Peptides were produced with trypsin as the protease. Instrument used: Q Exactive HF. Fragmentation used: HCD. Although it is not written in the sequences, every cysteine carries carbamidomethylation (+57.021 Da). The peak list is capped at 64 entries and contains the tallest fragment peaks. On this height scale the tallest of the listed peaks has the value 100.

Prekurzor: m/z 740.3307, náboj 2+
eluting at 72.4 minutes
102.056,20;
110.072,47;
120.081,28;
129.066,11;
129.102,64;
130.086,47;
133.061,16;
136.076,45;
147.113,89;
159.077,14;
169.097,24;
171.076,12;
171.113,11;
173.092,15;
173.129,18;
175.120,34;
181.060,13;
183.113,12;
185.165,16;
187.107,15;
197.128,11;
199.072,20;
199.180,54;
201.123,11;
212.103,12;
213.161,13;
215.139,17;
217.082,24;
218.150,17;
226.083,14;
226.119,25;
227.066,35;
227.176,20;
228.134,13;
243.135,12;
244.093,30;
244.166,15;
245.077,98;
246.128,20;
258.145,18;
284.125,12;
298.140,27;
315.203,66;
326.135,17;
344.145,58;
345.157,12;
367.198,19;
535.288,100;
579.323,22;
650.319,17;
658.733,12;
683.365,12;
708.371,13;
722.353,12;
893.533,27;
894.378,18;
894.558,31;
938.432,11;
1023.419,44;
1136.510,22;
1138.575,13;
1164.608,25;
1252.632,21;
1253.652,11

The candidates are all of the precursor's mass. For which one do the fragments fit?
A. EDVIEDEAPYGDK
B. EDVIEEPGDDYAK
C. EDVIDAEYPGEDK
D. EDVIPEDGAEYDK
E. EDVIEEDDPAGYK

E fits best. Tally of matched b and y ions: 7 for A, 7 for B, 5 for C, 5 for D and 9 for E.

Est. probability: 99%
Annotation: 102.056 a1+, 129.102 y1-H2O+, 130.086 y1-NH3+, 136.076 imm(Y), 147.113 y1+, 217.082 a2+, 226.119 internal PAG, 227.066 b2-H2O+, 245.077 b2+, 284.125 internal DPA, 326.135 b3-H2O+, 344.145 b3+, 367.198 y3+, 535.288 y5+, 650.319 y6+, 894.378 y8+, 1023.419 y9+, 1136.510 y10+